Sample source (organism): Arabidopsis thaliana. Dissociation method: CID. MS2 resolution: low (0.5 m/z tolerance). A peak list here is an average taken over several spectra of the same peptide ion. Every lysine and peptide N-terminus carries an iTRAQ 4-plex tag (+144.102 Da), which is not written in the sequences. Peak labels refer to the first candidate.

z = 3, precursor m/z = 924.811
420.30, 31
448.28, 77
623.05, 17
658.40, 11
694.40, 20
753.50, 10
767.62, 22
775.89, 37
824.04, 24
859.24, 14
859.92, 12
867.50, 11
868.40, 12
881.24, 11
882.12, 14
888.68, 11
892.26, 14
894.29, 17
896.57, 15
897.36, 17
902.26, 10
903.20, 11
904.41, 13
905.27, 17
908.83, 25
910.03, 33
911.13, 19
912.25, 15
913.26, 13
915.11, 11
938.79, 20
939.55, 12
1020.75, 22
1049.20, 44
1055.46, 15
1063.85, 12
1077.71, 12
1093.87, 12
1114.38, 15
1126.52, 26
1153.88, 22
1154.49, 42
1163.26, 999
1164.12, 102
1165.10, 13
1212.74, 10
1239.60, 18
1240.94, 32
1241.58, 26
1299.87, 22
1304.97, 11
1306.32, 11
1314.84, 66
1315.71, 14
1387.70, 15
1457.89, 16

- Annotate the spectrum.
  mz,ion
1126.52,y8
1020.75,y17++
1049.20,y18++ +G
1163.26,y20++ +PM
775.89,y20+++
1240.94,y22++ +GV
448.28,b3 +FGV
767.62,b14++
824.04,b15++ +L
910.03,b17++ +AT
1299.87,b22++
420.30,a3

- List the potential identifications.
  - FGVPMGYGGPHAAFLATSQEYKR	99%

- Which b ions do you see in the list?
  b3, b14, b15, b17 and b22.

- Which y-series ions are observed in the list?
  y8, y17, y18, y20 and y22.

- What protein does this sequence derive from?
  Glycine dehydrogenase (decarboxylating) 1, mitochondrial (GLDP1, Q94B78), residues 340 to 362 (not unique: other genes encoding it, 1).

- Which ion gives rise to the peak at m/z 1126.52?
  What appears at m/z 1126.52 is y8, namely the last 8 residues (ATSQEYKR), charge 1+.